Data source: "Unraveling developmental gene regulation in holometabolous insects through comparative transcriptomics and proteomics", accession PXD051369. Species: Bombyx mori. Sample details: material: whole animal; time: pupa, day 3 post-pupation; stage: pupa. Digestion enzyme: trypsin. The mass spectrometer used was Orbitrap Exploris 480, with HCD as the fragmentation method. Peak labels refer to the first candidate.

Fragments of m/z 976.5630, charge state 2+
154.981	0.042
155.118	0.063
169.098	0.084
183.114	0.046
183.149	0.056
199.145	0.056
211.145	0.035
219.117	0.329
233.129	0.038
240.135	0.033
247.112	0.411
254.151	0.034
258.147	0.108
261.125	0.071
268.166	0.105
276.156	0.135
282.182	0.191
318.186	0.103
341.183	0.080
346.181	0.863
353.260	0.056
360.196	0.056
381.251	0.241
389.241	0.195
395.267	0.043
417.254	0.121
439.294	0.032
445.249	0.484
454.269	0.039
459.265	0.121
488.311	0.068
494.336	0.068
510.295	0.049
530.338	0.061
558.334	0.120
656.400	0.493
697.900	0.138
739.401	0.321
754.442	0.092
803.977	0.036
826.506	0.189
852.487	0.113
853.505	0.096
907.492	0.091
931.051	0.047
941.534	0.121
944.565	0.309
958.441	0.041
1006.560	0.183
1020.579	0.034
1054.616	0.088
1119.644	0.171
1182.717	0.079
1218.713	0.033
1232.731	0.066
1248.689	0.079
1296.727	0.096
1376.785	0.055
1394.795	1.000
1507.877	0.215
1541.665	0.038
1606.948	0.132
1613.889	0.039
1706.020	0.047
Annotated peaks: {"276.16": "y(2)+", "389.24": "y(3)+", "488.31": "y(4)+", "656.40": "y(6)+", "826.51": "y(8)+", "941.53": "y(9)+", "1054.62": "y(10)+", "1182.72": "y(11)+", "1394.80": "y(13)+", "697.90": "y(13)++", "1507.88": "y(14)+", "754.44": "y(14)++", "1606.95": "y(15)+", "803.98": "y(15)++", "1706.02": "y(16)+", "853.51": "y(16)++", "247.11": "b(2)+", "346.18": "b(3)+", "445.25": "b(4)+", "558.33": "b(5)+", "1296.73": "b(12)+", "258.15": "y(2)-H2O+", "1376.79": "y(13)-H2O+", "183.11": "b(2)-CH4SO+", "282.18": "b(3)-CH4SO+", "381.25": "b(4)-CH4SO+", "494.34": "b(5)-CH4SO+", "1119.64": "b(11)-CH4SO+", "1232.73": "b(12)-CH4SO+", "219.12": "a(2)+", "318.19": "a(3)+", "417.25": "a(4)+", "530.34": "a(5)+", "944.57": "precursor-CH4SO++", "169.10": "internal PA", "183.15": "internal LP-CO", "199.15": "internal VV", "211.15": "internal LP", "268.17": "internal GLP", "341.18": "internal PDK", "454.27": "internal LPDK", "510.30": "internal PAVLE"}
Putative IDs:
1) M[Oxidation]VVVLPDKIDGLPAVLEK	99%
Intensity explained: 82%; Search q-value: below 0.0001; Stretches of unproven order: M1-V2, P6-D7, G11-L12, P13-A14, E17-K18